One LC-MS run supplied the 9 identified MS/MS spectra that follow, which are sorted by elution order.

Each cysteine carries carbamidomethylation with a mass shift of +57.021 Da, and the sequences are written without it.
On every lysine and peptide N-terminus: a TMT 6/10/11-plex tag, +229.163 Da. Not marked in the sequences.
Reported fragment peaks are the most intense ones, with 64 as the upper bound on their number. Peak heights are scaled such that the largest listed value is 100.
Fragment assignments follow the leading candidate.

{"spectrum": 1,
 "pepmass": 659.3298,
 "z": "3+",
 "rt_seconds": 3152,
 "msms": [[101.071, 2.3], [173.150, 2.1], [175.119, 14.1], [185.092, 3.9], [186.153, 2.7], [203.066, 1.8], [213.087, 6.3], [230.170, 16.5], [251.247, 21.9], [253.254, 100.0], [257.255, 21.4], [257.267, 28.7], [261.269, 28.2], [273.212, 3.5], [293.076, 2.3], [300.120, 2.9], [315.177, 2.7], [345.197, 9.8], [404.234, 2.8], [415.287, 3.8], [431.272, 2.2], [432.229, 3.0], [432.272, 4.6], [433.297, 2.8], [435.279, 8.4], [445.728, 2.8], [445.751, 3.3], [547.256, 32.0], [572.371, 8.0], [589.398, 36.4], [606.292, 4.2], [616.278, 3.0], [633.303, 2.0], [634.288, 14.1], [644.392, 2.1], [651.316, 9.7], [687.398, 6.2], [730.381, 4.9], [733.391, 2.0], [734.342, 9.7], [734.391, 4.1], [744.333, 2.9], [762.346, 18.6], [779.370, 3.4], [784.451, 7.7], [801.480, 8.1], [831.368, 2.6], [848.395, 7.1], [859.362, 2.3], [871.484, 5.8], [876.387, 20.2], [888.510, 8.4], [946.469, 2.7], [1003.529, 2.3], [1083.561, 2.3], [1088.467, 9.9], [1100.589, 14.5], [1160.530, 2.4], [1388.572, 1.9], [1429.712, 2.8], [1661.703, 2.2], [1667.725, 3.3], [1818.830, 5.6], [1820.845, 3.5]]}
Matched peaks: 175.119 -> y1, 589.398 -> y3, 801.480 -> y5, 888.510 -> y6, 1003.529 -> y7, 1100.589 -> y8, 1429.712 -> y11, 345.197 -> b1, 432.229 -> b2, 547.256 -> b3, 634.288 -> b4, 762.346 -> b5, 876.387 -> b6, 1088.467 -> b8, 572.371 -> y3-NH3, 687.398 -> y4-NH3, 784.451 -> y5-NH3, 871.484 -> y6-NH3, 1083.561 -> y8-NH3, 616.278 -> b4-H2O, 744.333 -> b5-H2O, 859.362 -> b6-NH3, 404.234 -> a2, 606.292 -> a4, 848.395 -> a6, 185.092 -> int. SP, 203.066 -> int. SD, 213.087 -> int. PD, 300.120 -> int. PDS, 415.287 -> int. GK, 101.071 -> immonium Q, 230.170 -> whole tag
Candidate: DSDSQNPDSPDGKR
Estimated probability: 0.99
Alternatives: n/a

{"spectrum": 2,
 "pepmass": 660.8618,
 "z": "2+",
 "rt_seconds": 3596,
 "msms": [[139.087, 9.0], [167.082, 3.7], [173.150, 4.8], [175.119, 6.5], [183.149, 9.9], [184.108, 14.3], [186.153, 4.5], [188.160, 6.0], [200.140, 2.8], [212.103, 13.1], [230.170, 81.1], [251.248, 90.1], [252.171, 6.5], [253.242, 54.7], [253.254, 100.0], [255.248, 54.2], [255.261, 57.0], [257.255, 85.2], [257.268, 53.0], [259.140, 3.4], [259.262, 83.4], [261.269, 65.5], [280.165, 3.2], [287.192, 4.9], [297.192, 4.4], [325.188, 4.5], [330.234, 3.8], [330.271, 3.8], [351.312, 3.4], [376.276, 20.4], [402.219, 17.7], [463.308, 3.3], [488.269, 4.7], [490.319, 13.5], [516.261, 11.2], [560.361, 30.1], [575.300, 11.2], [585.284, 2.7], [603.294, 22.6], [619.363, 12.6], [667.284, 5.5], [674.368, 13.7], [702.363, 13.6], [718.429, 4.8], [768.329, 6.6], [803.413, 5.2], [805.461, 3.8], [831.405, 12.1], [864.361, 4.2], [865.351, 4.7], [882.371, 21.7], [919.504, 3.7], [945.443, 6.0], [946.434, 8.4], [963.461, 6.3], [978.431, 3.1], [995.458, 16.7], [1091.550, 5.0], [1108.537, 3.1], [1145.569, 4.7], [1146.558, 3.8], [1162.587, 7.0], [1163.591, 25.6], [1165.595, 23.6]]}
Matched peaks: 376.276 -> y1, 490.319 -> y2, 619.363 -> y3, 718.429 -> y4, 805.461 -> y5, 919.504 -> y6, 287.192 -> b1, 402.219 -> b2, 516.261 -> b3, 603.294 -> b4, 702.363 -> b5, 831.405 -> b6, 945.443 -> b7, 585.284 -> b4-H2O, 488.269 -> a3, 575.300 -> a4, 674.368 -> a5, 803.413 -> a6, 230.170 -> whole tag
Candidate: GDNSVENK
Estimated probability: 0.90
Alternatives: n/a

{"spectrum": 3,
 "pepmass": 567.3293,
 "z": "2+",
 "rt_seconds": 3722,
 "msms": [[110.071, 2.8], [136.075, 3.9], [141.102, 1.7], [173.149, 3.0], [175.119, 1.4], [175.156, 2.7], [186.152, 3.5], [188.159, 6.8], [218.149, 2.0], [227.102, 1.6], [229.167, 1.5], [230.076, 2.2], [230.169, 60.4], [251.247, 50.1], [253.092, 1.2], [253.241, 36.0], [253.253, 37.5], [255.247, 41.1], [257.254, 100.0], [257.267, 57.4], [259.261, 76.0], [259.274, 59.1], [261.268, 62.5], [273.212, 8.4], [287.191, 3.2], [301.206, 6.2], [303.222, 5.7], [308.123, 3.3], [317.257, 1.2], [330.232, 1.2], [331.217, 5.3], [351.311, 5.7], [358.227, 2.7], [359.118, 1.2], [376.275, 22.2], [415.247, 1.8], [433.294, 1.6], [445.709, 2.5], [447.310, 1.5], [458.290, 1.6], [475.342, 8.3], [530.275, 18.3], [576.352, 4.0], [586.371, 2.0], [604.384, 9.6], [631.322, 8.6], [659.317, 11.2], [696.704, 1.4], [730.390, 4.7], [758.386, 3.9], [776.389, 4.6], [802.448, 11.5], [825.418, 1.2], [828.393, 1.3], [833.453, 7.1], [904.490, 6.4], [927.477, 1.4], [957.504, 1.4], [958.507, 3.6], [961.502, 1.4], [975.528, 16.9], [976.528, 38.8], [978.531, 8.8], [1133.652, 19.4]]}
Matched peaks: 376.275 -> y1, 475.342 -> y2, 604.384 -> y3, 833.453 -> y6, 301.206 -> b1, 358.227 -> b2, 415.247 -> b3, 530.275 -> b4, 659.317 -> b5, 758.386 -> b6, 586.371 -> y3-H2O, 273.212 -> a1, 330.232 -> a2, 631.322 -> a5, 730.390 -> a6, 1133.652 -> precursor, 230.169 -> whole tag
Candidate: AGGDEVK
Estimated probability: 0.90
Alternatives: n/a

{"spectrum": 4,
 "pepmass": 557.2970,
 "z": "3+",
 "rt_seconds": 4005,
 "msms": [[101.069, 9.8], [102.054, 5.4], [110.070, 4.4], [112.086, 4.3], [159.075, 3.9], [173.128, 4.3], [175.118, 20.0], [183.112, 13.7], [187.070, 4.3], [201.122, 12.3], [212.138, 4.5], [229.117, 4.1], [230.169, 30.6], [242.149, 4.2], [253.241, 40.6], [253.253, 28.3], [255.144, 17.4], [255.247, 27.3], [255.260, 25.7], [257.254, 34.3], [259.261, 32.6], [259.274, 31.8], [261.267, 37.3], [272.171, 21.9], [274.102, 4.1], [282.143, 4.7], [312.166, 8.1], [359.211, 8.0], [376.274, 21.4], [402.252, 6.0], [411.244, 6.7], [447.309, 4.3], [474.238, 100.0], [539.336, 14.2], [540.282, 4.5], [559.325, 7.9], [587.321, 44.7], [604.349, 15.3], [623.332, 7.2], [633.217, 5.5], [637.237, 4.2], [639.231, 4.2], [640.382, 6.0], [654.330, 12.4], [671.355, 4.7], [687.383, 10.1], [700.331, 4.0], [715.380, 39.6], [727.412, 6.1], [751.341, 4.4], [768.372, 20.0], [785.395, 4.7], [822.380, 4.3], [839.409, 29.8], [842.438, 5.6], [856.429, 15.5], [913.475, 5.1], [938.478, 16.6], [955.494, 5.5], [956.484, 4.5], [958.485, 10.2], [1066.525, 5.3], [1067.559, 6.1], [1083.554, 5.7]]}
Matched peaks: 175.118 -> y1, 272.171 -> y2, 671.355 -> y5, 785.395 -> y6, 856.429 -> y7, 955.494 -> y8, 1083.554 -> y9, 359.211 -> b1, 474.238 -> b2, 587.321 -> b3, 715.380 -> b4, 255.144 -> y2-NH3, 411.244 -> y3-NH3, 540.282 -> y4-NH3, 654.330 -> y5-NH3, 768.372 -> y6-NH3, 839.409 -> y7-NH3, 938.478 -> y8-NH3, 1066.525 -> y9-NH3, 559.325 -> a3, 687.383 -> a4, 201.122 -> int. DI-CO, 229.117 -> int. DI, 242.149 -> int. IQ, 102.054 -> immonium E, 112.086 -> immonium R-NH3, 230.169 -> whole tag
Candidate: EDIQVANNERPR
Estimated probability: 0.99
Alternatives: n/a

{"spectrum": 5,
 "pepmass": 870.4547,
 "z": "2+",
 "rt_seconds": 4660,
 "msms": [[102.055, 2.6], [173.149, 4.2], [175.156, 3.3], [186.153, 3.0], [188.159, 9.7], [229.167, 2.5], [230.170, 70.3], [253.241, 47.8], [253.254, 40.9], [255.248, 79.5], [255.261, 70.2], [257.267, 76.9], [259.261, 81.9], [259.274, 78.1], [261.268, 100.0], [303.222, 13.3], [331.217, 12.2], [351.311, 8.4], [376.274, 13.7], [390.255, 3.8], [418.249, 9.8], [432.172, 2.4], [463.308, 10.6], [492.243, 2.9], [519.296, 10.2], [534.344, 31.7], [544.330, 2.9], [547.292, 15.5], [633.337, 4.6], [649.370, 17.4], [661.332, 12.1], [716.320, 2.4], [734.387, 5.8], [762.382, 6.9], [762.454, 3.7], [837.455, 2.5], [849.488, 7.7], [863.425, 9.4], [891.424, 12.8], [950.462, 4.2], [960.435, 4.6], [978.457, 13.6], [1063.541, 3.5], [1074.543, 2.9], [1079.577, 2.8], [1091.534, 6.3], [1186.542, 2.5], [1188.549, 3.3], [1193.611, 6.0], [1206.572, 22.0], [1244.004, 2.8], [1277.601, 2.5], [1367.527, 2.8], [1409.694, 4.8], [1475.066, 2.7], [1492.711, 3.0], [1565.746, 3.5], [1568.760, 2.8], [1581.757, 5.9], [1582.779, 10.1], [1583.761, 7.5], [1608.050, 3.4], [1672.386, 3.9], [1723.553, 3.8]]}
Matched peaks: 376.274 -> y1, 463.308 -> y2, 534.344 -> y3, 649.370 -> y4, 762.454 -> y5, 849.488 -> y6, 1079.577 -> y8, 1193.611 -> y9, 1409.694 -> y11, 331.217 -> b1, 418.249 -> b2, 547.292 -> b3, 661.332 -> b4, 762.382 -> b5, 891.424 -> b6, 978.457 -> b7, 1091.534 -> b8, 1206.572 -> b9, 1277.601 -> b10, 1188.549 -> b9-H2O, 303.222 -> a1, 390.255 -> a2, 519.296 -> a3, 633.337 -> a4, 734.387 -> a5, 863.425 -> a6, 950.462 -> a7, 1063.541 -> a8, 432.172 -> int. SENT, 102.055 -> immonium E, 230.170 -> whole tag
Candidate: TSENTESIDASK
Estimated probability: 0.99
Alternatives: n/a

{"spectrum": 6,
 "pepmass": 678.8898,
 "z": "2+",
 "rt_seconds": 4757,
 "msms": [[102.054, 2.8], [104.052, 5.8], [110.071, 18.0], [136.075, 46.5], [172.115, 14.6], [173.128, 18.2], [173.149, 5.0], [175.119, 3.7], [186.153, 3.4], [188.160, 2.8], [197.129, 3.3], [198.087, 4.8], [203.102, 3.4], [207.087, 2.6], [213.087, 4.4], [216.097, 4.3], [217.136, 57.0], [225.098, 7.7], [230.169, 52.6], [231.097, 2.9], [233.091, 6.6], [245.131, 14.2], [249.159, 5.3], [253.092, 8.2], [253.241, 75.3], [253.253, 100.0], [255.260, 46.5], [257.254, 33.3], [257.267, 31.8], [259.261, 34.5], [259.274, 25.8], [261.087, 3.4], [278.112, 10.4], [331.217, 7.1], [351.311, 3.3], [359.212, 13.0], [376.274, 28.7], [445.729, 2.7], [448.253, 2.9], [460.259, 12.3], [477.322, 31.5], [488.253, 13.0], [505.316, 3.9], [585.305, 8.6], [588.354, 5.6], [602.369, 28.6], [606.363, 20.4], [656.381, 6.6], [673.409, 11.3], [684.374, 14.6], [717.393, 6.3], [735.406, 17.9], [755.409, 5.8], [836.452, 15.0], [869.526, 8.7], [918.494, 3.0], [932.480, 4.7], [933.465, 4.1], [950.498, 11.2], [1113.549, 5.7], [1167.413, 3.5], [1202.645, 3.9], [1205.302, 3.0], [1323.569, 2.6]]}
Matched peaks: 376.274 -> y1, 505.316 -> y2, 602.369 -> y3, 673.409 -> y4, 869.526 -> y6, 359.212 -> b1, 488.253 -> b2, 585.305 -> b3, 684.374 -> b4, 755.409 -> b5, 656.381 -> y4-NH3, 331.217 -> a1, 460.259 -> a2, 102.054 -> immonium E, 230.169 -> whole tag
Candidate: EEPVAPEK
Estimated probability: 0.95
Alternatives: n/a

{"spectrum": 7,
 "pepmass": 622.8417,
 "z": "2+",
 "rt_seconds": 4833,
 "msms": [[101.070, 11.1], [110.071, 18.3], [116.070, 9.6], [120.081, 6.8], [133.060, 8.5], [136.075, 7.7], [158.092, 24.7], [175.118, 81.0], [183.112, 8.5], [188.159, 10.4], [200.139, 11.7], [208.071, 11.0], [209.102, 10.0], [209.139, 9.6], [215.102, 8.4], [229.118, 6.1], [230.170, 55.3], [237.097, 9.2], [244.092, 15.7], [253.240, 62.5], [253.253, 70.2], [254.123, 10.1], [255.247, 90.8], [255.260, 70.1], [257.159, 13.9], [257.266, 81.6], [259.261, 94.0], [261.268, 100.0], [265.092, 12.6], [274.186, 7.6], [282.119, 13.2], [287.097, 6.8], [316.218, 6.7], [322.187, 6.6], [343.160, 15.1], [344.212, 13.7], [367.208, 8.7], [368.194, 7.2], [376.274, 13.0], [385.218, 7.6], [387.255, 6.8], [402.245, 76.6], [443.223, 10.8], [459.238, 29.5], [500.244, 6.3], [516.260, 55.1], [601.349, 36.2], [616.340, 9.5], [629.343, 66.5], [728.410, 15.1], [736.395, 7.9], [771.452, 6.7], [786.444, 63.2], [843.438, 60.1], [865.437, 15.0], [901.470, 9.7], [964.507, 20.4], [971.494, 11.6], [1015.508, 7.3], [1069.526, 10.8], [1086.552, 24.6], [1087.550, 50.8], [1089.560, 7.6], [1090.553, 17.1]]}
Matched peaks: 175.118 -> y1, 274.186 -> y2, 402.245 -> y3, 616.340 -> y5, 786.444 -> y7, 901.470 -> y8, 344.212 -> b1, 459.238 -> b2, 516.260 -> b3, 629.343 -> b4, 728.410 -> b5, 843.438 -> b6, 971.494 -> b7, 158.092 -> y1-NH3, 257.159 -> y2-NH3, 385.218 -> y3-NH3, 500.244 -> y4-NH3, 316.218 -> a1, 601.349 -> a4, 343.160 -> int. VDQ, 101.070 -> immonium Q, 230.170 -> whole tag
Candidate: NDGIVDQVR
Estimated probability: 0.99
Alternatives: n/a

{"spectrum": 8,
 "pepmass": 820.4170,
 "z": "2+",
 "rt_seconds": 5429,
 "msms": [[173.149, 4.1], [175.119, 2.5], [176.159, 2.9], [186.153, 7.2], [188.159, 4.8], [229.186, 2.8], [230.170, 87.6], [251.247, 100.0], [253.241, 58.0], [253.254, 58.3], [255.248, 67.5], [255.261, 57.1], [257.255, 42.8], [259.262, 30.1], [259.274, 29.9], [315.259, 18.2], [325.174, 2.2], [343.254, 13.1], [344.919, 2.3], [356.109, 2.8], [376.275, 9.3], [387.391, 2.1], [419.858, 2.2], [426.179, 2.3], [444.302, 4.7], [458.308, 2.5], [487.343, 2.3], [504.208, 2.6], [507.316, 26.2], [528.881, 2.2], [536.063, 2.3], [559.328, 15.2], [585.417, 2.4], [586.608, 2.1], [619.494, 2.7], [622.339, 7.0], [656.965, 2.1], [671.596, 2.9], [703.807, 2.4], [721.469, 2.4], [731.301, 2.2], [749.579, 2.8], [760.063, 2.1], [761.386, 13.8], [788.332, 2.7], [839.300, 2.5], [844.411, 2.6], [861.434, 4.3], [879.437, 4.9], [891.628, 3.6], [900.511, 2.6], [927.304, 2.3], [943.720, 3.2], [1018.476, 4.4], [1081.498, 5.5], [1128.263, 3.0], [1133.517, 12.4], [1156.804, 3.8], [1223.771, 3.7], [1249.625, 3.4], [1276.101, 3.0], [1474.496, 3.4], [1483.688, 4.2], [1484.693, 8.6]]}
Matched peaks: 376.275 -> y1, 507.316 -> y2, 622.339 -> y3, 879.437 -> y5, 1081.498 -> y7, 343.254 -> b1, 444.302 -> b2, 559.328 -> b3, 761.386 -> b5, 1018.476 -> b7, 1133.517 -> b8, 861.434 -> y5-H2O, 315.259 -> a1, 230.170 -> whole tag
Candidate: ITDSDQEDMK
Estimated probability: 0.99
Alternatives: n/a

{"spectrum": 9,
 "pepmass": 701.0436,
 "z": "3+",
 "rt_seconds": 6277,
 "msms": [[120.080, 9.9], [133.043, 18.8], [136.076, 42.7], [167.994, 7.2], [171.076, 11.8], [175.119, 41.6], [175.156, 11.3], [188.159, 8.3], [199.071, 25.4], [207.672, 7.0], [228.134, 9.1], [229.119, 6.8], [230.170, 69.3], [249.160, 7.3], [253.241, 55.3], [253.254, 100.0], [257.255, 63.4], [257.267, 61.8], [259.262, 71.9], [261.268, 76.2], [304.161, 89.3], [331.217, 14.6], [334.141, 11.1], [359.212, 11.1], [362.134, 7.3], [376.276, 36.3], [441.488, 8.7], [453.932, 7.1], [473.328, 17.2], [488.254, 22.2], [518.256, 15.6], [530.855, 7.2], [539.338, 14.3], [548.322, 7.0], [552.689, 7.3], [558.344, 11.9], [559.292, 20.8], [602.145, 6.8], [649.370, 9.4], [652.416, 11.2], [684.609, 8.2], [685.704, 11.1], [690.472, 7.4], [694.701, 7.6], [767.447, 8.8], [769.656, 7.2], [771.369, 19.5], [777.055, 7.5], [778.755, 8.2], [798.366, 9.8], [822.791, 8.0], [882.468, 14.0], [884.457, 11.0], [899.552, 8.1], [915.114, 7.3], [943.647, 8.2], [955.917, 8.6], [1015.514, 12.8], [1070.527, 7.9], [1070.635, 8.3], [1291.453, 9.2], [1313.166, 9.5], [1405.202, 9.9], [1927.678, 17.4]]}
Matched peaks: 175.119 -> y1, 304.161 -> y2, 518.256 -> y4, 359.212 -> b1, 488.254 -> b2, 559.292 -> b3, 771.369 -> b5, 884.457 -> b6, 331.217 -> a1, 230.170 -> whole tag
Candidate: EEAPDINKLDVDER
Estimated probability: 0.95
Alternatives: n/a

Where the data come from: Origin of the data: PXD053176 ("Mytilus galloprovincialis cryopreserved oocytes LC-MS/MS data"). Taxon: Mytilus galloprovincialis. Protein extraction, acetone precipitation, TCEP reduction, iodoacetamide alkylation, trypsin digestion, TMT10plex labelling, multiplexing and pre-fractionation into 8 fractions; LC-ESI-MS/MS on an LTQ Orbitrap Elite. Conditions of this sample: material: oocytes; multiplexed conditions: seawater control, DMSO 1.5 M, ethylene glycol 1.5 M, each cryoprotectant with flash freezing or monitored slow freezing; fraction: 1. Cleaved with trypsin. The data come from LTQ Orbitrap Elite.